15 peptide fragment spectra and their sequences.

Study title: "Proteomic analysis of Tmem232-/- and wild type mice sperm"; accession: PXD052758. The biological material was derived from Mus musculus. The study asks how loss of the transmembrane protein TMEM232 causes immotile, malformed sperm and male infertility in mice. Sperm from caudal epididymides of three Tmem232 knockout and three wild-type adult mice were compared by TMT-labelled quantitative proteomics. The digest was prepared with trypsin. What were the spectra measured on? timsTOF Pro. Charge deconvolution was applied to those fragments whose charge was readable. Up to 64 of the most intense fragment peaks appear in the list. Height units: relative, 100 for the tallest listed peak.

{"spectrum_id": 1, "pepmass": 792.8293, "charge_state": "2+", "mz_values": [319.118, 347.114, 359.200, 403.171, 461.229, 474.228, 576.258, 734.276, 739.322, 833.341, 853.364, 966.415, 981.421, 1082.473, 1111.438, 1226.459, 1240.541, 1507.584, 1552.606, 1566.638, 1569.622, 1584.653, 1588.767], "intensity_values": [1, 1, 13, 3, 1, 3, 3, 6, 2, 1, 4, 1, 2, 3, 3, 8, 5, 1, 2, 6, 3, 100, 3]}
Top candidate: RMDSEDVYDDPSR
Probability correct: 0.99
Calculated mass: 1583.6522 Da
Share of listed intensity explained: 78%
Bond coverage: 6 of 12
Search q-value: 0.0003
Residues whose order the peaks leave open: R1-D3, S4-E5, Y8-D9, P11-R13
Ion assignments: 359.200 y3, 474.228 y4, 966.415 y8, 403.171 b3, 734.276 b6, 833.341 b7, 1111.438 b9, 1226.459 b10, 1584.653 p

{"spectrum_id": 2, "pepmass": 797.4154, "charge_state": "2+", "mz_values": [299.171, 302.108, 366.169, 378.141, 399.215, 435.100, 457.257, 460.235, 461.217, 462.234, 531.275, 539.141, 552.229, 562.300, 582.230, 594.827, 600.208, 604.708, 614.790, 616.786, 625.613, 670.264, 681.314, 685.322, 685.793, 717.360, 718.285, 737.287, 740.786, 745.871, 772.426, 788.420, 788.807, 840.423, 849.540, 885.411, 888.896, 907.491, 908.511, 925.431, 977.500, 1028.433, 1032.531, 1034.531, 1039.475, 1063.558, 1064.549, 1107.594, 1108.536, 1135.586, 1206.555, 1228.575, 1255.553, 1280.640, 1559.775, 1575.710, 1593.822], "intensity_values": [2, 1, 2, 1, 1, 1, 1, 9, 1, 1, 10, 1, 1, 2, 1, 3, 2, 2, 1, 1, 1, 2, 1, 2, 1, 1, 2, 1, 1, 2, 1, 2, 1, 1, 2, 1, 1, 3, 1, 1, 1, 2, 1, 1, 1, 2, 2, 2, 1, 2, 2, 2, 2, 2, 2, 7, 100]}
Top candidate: YIERPYLQAPESK
Probability correct: 0.90
Calculated mass: 1592.8199 Da
Share of listed intensity explained: 63%
Bond coverage: 5 of 12
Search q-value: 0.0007
Residues whose order the peaks leave open: Y1-E3, P5-Y6, L7-Q8, P10-K13
Ion assignments: 460.235 y4, 531.275 y5, 772.426 y7, 1032.531 y9, 594.827 y10(2+), 562.300 b4, 1063.558 b8, 788.420 p-18(2+), 1593.822 p

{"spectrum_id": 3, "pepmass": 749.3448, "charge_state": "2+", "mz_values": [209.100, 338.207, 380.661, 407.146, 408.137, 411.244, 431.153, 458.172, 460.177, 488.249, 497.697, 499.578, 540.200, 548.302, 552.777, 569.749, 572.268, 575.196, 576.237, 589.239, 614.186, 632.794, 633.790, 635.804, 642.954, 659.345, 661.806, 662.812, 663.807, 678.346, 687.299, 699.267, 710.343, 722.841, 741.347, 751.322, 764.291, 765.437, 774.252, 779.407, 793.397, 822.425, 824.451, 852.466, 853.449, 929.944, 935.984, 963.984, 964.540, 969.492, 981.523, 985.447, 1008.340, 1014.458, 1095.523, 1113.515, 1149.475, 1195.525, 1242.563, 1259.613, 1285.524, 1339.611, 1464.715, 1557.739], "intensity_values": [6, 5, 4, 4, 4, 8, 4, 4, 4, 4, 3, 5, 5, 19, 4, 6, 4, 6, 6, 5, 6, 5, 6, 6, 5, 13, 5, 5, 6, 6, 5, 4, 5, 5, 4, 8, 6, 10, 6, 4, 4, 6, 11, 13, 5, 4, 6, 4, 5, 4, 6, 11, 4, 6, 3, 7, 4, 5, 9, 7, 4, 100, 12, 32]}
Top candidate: SAPEEC(cam)YISVNTK
Probability correct: 0.90
Calculated mass: 1496.6817 Da
Share of listed intensity explained: 31%
Bond coverage: 5 of 12
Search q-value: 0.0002
Residues whose order the peaks leave open: S1-A2, E5-C6, Y7-I8, S9-K13
Ion assignments: 548.302 y5, 824.451 y7, 1113.515 y9, 1242.563 y10, 1339.611 y11, 1095.523 y9-18, 661.806 y11-17(2+)

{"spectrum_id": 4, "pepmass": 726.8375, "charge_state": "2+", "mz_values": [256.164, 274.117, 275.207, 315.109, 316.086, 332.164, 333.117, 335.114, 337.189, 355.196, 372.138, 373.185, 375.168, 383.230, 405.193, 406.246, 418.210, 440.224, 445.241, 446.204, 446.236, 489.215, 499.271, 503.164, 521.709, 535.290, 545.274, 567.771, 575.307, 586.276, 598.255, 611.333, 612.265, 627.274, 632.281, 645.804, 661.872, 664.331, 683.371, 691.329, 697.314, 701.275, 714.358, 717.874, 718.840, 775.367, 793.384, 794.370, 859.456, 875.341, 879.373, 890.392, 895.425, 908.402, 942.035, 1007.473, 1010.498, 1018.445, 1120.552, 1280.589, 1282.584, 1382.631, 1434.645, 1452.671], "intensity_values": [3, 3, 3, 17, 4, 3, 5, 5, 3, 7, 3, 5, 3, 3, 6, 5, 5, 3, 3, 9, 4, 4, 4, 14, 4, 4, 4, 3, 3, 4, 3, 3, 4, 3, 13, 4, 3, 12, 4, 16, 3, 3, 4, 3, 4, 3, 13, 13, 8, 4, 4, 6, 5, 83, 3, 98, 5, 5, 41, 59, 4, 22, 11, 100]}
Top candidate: ATC(cam)LVDEEEMKK
Probability correct: 0.99
Calculated mass: 1451.6636 Da
Share of listed intensity explained: 72%
Bond coverage: 10 of 11
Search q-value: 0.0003
Residues whose order the peaks leave open: none
Ion assignments: 275.207 y2, 406.246 y3, 535.290 y4, 664.331 y5, 793.384 y6, 908.402 y7, 1007.473 y8, 1120.552 y9, 1280.589 y10, 691.329 y11(2+), 333.117 b3, 446.204 b4, 545.274 b5, 775.367 y6-18, 890.392 y7-18, 632.281 y10-17(2+), 315.109 b3-18, 418.210 a4, 1452.671 p, 375.168 int TC(cam)L, 503.164 int DEEE

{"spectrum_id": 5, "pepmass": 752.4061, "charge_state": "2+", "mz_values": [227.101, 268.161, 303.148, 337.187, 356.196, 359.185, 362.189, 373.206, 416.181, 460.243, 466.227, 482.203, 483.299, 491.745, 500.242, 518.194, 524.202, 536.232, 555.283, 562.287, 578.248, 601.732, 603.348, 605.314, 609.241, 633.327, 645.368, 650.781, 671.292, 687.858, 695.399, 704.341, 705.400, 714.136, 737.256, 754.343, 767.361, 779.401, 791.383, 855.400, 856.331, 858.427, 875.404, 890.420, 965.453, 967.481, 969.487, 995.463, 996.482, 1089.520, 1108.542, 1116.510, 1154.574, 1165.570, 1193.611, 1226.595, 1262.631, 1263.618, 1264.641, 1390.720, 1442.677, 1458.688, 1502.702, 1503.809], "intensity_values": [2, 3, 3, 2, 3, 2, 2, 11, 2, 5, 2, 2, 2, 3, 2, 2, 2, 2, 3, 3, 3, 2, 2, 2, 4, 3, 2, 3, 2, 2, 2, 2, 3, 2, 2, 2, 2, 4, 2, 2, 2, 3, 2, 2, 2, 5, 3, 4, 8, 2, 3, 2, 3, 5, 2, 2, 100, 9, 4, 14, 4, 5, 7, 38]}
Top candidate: IKPGISEFATSPEK
Probability correct: 0.99
Calculated mass: 1502.7981 Da
Share of listed intensity explained: 56%
Bond coverage: 8 of 13
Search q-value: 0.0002
Residues whose order the peaks leave open: S6-E7, F8-T10, P12-K14
Ion assignments: 373.206 y3, 460.243 y4, 779.401 y7, 995.463 y9, 1108.542 y10, 1165.570 y11, 1262.631 y12, 1390.720 y13, 890.420 y8-18, 1503.809 p, 227.101 int PE

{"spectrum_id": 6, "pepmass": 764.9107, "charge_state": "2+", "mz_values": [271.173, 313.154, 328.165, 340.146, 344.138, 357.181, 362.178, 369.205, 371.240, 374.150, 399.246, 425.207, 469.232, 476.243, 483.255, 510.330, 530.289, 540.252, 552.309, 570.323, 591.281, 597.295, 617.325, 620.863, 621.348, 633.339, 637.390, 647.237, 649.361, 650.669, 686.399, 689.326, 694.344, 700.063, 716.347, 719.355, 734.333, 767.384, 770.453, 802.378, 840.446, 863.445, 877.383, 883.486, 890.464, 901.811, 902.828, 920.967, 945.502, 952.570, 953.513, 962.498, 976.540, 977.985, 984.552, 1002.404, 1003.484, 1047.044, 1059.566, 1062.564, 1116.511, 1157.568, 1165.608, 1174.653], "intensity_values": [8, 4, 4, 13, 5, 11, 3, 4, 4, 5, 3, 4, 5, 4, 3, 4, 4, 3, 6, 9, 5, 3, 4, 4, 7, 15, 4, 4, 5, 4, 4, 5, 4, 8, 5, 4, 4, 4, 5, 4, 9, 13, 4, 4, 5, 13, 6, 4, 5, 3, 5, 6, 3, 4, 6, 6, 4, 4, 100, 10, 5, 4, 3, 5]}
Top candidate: QLDLPVVMPVFDR
Probability correct: 0.90
Calculated mass: 1527.8119 Da
Share of listed intensity explained: 38%
Bond coverage: 4 of 12
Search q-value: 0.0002
Residues whose order the peaks leave open: Q1-D3, P5-V6, V7-M8, P9-R13
Ion assignments: 633.339 y5, 863.445 y7, 1059.566 y9, 530.289 y9(2+), 357.181 b3, 945.502 y8-17, 340.146 b3-17, 649.361 b6-17

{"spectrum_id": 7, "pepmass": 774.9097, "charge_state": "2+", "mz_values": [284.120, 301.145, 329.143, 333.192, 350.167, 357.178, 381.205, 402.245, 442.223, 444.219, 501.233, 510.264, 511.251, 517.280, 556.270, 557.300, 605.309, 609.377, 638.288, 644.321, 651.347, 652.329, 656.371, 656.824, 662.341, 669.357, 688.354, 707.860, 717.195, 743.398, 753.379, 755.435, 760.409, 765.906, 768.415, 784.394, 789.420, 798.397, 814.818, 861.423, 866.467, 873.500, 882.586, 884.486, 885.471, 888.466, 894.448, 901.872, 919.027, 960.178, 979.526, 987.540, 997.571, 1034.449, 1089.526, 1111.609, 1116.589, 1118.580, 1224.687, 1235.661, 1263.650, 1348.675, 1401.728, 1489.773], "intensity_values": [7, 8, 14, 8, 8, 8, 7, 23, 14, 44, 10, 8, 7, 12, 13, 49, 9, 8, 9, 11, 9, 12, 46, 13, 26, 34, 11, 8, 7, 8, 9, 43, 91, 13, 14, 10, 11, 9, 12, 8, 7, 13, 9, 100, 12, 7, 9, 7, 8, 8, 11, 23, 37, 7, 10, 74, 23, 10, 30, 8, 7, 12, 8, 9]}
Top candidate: IATFENIVC(cam)VLNR
Probability correct: 0.99
Calculated mass: 1547.8130 Da
Share of listed intensity explained: 21%
Bond coverage: 7 of 12
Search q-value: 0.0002
Residues whose order the peaks leave open: I1-T3, C9-V10, L11-R13
Ion assignments: 402.245 y3, 760.409 y6, 873.500 y7, 987.540 y8, 1116.589 y9, 1263.650 y10, 789.420 b7, 888.466 b8, 644.321 y5-17, 743.398 y6-17, 765.906 p-18(2+), 357.178 int ENI

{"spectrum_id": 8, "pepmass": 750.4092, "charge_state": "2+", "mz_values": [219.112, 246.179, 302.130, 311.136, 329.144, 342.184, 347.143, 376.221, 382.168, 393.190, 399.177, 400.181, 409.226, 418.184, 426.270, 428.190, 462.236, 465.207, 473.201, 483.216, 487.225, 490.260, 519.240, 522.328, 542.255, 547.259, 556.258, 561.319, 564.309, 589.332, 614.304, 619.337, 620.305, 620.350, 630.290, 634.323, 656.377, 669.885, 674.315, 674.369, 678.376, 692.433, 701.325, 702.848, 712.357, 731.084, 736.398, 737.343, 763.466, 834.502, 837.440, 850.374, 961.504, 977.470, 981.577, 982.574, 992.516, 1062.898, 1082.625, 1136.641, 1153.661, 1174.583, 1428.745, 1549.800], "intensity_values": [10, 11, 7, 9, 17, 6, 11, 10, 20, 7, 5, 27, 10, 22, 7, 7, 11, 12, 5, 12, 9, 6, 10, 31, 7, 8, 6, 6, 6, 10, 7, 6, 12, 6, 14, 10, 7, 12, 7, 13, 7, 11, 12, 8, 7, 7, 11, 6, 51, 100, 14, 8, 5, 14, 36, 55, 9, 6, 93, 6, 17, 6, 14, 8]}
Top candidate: GSTTATFAAAVLYVK
Probability correct: 0.99
Calculated mass: 1498.8031 Da
Share of listed intensity explained: 48%
Bond coverage: 9 of 14
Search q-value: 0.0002
Residues whose order the peaks leave open: G1-S2, A10-V11, L12-Y13, V14-K15
Ion assignments: 246.179 y2, 522.328 y4, 692.433 y6, 763.466 y7, 834.502 y8, 981.577 y9, 1082.625 y10, 1153.661 y11, 678.376 y13(2+), 519.240 b6, 737.343 b8, 1136.641 y11-17, 619.337 y12-17(2+), 329.144 b4-18, 400.181 b5-18, 219.112 int FA, 376.221 int VLY

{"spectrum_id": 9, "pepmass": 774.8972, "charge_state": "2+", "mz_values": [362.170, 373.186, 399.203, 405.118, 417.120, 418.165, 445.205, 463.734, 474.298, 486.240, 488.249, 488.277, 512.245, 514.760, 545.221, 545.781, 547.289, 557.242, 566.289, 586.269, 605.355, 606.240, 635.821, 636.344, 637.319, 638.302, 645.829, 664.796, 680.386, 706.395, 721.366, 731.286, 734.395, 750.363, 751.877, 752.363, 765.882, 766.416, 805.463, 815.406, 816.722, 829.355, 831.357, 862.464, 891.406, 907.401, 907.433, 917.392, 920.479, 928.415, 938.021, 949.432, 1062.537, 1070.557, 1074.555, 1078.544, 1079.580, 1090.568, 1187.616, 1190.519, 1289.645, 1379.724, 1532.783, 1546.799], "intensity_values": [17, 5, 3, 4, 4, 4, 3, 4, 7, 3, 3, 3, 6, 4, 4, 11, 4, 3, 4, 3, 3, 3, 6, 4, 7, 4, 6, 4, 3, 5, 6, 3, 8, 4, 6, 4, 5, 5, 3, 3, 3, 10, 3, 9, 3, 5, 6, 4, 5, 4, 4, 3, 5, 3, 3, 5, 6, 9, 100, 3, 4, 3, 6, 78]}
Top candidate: M(ox)LTPPMGTVMDVLK
Probability correct: 0.90
Calculated mass: 1547.7761 Da
Share of listed intensity explained: 37%
Bond coverage: 6 of 13
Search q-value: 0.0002
Residues whose order the peaks leave open: M1-T3, P5-M6, T8-M10, V12-K14
Ion assignments: 474.298 y4, 805.463 y7, 862.464 y8, 1090.568 y10, 545.781 y10(2+), 1187.616 y11, 362.170 b3, 1190.519 b11, 488.249 y9-18(2+), 635.821 y12-18(2+), 765.882 p-18(2+), 486.240 int PMGTV

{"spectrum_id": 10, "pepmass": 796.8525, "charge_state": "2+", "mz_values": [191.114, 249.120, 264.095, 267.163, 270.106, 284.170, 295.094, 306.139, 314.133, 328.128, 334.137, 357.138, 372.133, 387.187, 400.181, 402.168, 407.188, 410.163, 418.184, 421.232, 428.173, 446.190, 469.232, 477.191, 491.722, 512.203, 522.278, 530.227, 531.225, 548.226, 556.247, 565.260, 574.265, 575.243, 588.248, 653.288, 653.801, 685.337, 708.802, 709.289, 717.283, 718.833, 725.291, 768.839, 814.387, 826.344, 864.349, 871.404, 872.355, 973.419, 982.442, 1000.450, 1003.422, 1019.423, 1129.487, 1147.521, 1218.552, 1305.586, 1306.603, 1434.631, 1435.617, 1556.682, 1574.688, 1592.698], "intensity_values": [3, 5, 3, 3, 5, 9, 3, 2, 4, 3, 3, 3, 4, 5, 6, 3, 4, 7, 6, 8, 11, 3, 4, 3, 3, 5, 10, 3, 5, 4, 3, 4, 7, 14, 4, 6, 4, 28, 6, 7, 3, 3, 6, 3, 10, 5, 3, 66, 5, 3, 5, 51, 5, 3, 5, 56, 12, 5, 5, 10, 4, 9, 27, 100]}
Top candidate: GTESAFEGEYTHHK
Probability correct: 0.99
Calculated mass: 1591.6903 Da
Share of listed intensity explained: 70%
Bond coverage: 11 of 13
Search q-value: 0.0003
Residues whose order the peaks leave open: G1-T2, H13-K14
Ion assignments: 284.170 y2, 421.232 y3, 522.278 y4, 685.337 y5, 814.387 y6, 871.404 y7, 1000.450 y8, 1147.521 y9, 574.265 y9(2+), 1218.552 y10, 1305.586 y11, 653.288 y11(2+), 1434.631 y12, 446.190 b5, 982.442 y8-18, 491.722 y8-18(2+), 1129.487 y9-18, 565.260 y9-18(2+), 708.802 y12-18(2+), 270.106 b3-18, 357.138 b4-18, 428.173 b5-18, 575.243 b6-18, 1592.698 p, 334.137 int FEG

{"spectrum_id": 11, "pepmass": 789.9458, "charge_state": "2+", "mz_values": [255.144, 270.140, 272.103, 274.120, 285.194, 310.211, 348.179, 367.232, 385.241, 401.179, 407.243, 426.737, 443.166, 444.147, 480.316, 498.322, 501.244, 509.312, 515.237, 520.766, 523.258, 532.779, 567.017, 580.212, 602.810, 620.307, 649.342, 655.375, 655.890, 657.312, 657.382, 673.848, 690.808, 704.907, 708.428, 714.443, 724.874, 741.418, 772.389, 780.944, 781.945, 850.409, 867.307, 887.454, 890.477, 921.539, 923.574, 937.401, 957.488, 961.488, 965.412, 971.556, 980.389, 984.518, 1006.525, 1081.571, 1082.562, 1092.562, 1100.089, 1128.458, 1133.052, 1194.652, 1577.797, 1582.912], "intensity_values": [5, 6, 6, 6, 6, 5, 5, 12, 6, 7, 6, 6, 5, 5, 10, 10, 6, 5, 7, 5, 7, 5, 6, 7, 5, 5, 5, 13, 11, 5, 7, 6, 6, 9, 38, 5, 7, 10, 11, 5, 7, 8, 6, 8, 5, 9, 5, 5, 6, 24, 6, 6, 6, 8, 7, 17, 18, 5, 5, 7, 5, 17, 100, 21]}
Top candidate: VALTIC(cam)NVSITLFK
Probability correct: 0.90
Calculated mass: 1577.8851 Da
Share of listed intensity explained: 24%
Bond coverage: 6 of 13
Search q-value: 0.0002
Residues whose order the peaks leave open: V1-A2, L3-T4, S9-K14
Ion assignments: 708.428 y6, 921.539 y8, 1081.571 y9, 1194.652 y10, 704.907 y12(2+), 385.241 b4, 498.322 b5, 772.389 b7, 532.779 y9-17(2+), 367.232 b4-18, 480.316 b5-18, 780.944 p-18(2+)

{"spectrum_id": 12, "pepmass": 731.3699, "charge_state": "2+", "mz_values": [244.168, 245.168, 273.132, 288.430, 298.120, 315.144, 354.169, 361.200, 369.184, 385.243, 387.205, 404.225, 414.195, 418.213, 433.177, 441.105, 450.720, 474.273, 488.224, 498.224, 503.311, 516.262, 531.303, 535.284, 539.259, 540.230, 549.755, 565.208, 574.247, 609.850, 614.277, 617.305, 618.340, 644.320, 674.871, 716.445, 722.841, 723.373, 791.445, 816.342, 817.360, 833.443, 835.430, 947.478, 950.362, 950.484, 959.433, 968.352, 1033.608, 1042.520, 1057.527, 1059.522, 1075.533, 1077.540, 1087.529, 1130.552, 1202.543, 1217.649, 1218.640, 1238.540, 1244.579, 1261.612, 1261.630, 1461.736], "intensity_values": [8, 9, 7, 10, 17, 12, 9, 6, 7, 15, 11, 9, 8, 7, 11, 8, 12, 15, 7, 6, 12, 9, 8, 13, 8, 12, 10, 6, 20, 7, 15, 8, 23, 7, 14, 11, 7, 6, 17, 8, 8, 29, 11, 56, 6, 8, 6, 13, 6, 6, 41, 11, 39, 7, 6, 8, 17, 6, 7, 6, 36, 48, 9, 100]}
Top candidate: SLWQNSQDKDLK
Probability correct: 0.99
Calculated mass: 1460.7260 Da
Share of listed intensity explained: 48%
Bond coverage: 8 of 11
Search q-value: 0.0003
Residues whose order the peaks leave open: S1-L2, S6-Q7, L11-K12
Ion assignments: 503.311 y4, 618.340 y5, 833.443 y7, 947.478 y8, 1075.533 y9, 1261.612 y10, 387.205 b3, 959.433 b8, 1087.529 b9, 1202.543 b10, 1057.527 y9-18, 1244.579 y10-17, 1059.522 a9, 1461.736 p

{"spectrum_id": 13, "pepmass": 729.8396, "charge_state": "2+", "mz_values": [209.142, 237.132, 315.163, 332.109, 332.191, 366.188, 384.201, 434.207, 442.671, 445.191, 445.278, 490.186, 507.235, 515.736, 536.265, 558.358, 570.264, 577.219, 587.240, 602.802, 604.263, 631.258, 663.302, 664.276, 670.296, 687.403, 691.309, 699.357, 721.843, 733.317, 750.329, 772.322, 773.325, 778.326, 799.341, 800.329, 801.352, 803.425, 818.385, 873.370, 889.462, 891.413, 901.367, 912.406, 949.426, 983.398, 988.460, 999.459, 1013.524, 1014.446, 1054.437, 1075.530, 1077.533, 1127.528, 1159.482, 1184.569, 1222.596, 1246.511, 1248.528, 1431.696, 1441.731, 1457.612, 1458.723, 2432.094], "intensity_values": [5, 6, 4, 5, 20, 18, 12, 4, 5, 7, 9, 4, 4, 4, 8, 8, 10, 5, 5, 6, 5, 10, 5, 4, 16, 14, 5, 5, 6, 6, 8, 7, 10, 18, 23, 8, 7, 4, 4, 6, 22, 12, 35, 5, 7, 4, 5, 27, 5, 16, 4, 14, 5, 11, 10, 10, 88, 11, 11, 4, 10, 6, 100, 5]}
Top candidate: VLSC(cam)SLEYC(cam)TAR
Probability correct: 0.90
Calculated mass: 1457.6643 Da
Share of listed intensity explained: 12%
Bond coverage: 6 of 11
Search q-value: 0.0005
Residues whose order the peaks leave open: V1-L2, S5-L6, C9-R12
Ion assignments: 507.235 y4, 670.296 y5, 799.341 y6, 999.459 y8, 1159.482 y9, 1246.511 y10

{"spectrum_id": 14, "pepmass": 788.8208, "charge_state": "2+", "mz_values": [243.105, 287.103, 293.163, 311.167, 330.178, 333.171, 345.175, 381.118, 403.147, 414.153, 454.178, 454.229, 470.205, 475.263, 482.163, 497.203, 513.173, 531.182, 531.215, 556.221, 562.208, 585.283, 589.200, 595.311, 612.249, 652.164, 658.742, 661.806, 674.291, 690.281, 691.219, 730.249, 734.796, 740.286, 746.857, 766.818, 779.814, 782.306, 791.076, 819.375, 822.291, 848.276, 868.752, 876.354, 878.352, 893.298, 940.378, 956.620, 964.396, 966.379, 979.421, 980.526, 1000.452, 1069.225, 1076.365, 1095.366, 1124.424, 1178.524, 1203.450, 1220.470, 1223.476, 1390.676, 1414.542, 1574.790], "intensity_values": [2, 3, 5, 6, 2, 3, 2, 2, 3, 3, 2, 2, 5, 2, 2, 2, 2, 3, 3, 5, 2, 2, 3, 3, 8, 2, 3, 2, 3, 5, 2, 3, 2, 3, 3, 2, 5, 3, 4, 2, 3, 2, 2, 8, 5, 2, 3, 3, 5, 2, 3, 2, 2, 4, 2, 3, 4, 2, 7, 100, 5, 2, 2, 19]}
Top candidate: ADGIPC(cam)SGEGYC(cam)YK
Probability correct: 0.90
Calculated mass: 1575.6334 Da
Share of listed intensity explained: 42%
Bond coverage: 4 of 13
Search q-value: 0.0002
Residues whose order the peaks leave open: A1-I4, C6-S7, G8-Y11, C12-K14
Ion assignments: 470.205 y3, 876.354 y7, 562.208 y9(2+), 1220.470 y10, 454.229 b5, 1203.450 y10-17, 779.814 p-18(2+), 531.182 int PC(cam)SGE

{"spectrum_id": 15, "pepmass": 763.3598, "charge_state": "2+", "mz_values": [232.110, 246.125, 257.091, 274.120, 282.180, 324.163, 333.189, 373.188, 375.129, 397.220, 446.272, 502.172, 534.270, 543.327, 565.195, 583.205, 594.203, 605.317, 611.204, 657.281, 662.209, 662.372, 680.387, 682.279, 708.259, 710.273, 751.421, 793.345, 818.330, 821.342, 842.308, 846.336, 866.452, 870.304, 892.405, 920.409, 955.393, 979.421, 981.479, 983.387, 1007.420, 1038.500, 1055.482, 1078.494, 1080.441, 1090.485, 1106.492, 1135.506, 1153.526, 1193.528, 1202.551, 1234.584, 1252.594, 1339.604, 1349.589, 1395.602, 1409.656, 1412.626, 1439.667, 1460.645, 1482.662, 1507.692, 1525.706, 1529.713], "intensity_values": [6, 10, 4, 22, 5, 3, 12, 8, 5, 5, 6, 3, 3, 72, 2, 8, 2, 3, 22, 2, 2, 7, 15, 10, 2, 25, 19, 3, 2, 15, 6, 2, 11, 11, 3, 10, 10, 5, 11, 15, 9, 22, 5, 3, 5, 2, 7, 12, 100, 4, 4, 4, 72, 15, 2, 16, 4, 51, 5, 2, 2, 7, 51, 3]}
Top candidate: SVHFGEFLNSTC(cam)K
Probability correct: 0.90
Calculated mass: 1524.7031 Da
Share of listed intensity explained: 10%
Bond coverage: 3 of 12
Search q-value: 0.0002
Residues whose order the peaks leave open: S1-V2, G5-K13
Ion assignments: 1055.482 y9, 1202.551 y10, 1339.604 y11, 324.163 b3, 1525.706 p